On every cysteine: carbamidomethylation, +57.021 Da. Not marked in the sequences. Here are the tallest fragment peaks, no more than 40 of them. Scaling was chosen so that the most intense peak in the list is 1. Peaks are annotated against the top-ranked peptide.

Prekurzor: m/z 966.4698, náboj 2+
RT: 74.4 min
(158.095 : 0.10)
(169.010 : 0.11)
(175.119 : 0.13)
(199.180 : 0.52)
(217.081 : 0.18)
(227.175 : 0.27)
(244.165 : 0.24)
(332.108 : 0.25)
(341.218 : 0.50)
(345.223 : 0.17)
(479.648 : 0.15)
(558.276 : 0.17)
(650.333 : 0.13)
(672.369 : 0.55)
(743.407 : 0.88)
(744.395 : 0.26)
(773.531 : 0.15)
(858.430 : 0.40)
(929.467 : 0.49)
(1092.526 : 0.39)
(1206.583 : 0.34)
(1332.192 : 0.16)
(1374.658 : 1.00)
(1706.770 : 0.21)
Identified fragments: 158.095 -> y1-17; 175.119 -> y1; 199.180 -> a2; 217.081 -> int(SE); 227.175 -> b2; 332.108 -> int(SED); 345.223 -> y3; 558.276 -> b5; 672.369 -> y6; 743.407 -> y7; 858.430 -> y8; 929.467 -> y9; 1092.526 -> y10; 1206.583 -> y11; 1374.658 -> y13
Proposed peptide: LLSEDPANYADAPTEGIR
Confidence in the match: 99%
Close rivals: none
Modifications: none | Theoretical neutral mass: 1930.9272 Da | Matched intensity: 75% | Bond coverage: 10 of 17 | Source protein: 5-oxoprolinase (OPLAH, O14841) | Species: Homo sapiens | Precursor neutral mass: 1930.925 Da | Residues whose order the peaks leave open: S3-D5, P6-A7, P13-E15, G16-I17

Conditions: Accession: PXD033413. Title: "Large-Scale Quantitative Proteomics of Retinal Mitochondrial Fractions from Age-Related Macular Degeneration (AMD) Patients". Taxonomy: Homo sapiens. Proteins were digested with trypsin. Instrument = Orbitrap Fusion Lumos.